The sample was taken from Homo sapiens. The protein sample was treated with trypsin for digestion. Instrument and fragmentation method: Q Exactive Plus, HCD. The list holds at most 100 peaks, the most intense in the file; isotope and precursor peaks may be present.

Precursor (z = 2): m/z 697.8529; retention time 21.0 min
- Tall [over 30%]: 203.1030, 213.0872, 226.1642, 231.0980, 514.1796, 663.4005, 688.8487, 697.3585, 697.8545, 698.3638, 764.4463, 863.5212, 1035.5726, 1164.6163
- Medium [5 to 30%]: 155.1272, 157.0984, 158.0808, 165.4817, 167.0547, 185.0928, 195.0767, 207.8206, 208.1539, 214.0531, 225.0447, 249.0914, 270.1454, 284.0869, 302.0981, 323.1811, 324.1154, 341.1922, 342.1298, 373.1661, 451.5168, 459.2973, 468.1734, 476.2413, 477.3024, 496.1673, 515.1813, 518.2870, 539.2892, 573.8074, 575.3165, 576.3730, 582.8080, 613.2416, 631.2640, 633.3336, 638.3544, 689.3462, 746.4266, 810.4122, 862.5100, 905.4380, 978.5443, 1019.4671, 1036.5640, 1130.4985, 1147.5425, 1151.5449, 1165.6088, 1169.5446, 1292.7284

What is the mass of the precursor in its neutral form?
1393.691 Da = 2 × (m/z − 1.00728).

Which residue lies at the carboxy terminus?
K (lysine).

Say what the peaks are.
y(1) 155.1272, a(2) 203.1030, y(2)-H2O 208.1539, b(2)-H2O 213.0872, y(2) 226.1642, b(2) 231.0980, internal-EGD-H2O 284.0869, internal-EGD 302.0981, y(3)-H2O 323.1811, y(3) 341.1922, b(3)-H2O 342.1298, y(4)-H2O 459.2973, y(4) 477.3024, b(5)-H2O 514.1796, b(5)-H2O iso1 515.1813, y(10)^2 518.2870, y(11)-H2O^2 573.8074, y(5) 576.3730, y(11)^2 582.8080, b(6)-H2O 613.2416, b(6) 631.2640, y(12)^2 633.3336, y(6) 663.4005, parent-H2O^2 688.8487, parent-H2O^2 iso1 689.3462, parent^2 697.8545, y(7) 764.4463, y(8) 863.5212, y(9) 978.5443, y(10) 1035.5726, b(11)-H2O 1151.5449, y(11) 1164.6163, b(11) 1169.5446

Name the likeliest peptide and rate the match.
ETEGDVTSVK[+8.0142]DAK[+8.0142] (confidence 0.99)

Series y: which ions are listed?
y1, y2, y3, y4, y5, y6, y7, y8, y9, y10, y11 and y12.

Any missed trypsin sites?
No site was missed.

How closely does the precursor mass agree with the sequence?
We calculate m/z 697.8527, so the error is +0.4 ppm.

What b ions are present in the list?
b2, b6 and b11.